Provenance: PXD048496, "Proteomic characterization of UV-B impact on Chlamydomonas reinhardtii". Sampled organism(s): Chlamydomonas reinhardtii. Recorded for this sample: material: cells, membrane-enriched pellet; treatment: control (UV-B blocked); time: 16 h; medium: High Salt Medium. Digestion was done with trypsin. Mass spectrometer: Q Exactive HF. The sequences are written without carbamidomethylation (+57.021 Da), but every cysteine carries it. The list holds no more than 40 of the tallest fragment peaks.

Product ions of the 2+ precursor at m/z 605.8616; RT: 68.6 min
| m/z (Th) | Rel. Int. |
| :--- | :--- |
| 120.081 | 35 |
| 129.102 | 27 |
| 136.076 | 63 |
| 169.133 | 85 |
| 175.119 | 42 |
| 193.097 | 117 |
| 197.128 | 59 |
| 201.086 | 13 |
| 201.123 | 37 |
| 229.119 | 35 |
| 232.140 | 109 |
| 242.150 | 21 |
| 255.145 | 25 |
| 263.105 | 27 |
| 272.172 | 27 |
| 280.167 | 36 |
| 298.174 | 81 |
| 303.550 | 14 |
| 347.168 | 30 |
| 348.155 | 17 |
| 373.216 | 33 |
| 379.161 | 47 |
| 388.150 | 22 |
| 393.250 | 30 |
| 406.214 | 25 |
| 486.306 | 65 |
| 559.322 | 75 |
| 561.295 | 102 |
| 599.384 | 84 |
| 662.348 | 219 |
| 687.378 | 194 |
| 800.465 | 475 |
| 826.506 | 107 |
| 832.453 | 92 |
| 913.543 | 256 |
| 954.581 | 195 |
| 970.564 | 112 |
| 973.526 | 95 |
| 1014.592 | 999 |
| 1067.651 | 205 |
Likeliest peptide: PVTILQIVDGR
Match probability: 0.99
Modifications: none | Molecular formula: C54H95N15O16 | Error: +0.4 ppm | Share of listed intensity explained: 58% | Residues the ladder does not order: P1-V2, I7-V8
Fragment assignments: a2 = 169.133; y1 = 175.119; b2 = 197.128; int VT = 201.123; y2 = 232.140; int LQ = 242.150; y5++ = 280.167; b3 = 298.174; y3 = 347.168; b4-H2O = 393.250; y5 = 559.322; y6 = 687.378; y7 = 800.465; y8 = 913.543; y9 = 1014.592